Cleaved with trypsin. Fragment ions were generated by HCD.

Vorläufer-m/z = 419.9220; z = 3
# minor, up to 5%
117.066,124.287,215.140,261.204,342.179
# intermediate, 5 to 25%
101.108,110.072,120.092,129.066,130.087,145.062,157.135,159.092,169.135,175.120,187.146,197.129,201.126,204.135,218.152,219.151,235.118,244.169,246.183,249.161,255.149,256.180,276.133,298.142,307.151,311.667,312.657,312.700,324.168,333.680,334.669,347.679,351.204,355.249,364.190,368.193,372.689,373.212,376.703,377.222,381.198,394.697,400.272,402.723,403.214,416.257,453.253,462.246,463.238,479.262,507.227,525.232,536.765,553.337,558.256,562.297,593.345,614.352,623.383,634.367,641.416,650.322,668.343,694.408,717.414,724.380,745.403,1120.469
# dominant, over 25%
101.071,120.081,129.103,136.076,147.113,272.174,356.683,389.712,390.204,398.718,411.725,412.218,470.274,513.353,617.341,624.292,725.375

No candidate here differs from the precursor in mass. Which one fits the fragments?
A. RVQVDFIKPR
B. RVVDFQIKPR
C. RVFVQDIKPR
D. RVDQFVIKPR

Choice B (RVVDFQIKPR). Matched fragment ions of the b and y series: 6 for A, 10 for B, 6 for C and 6 for D.

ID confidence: very strong
Peak labels: 101.071 imm. Q, 101.108 imm. K, 120.081 imm. F, 175.120 y1, 255.149 y2-NH3, 256.180 b2, 272.174 y2, 312.700 y5-NH3(2+), 355.249 b3, 373.212 b6(2+), 400.272 y3, 453.253 b4-NH3, 470.274 b4, 513.353 y4, 617.341 b5, 641.416 y5, 717.414 a6, 745.403 b6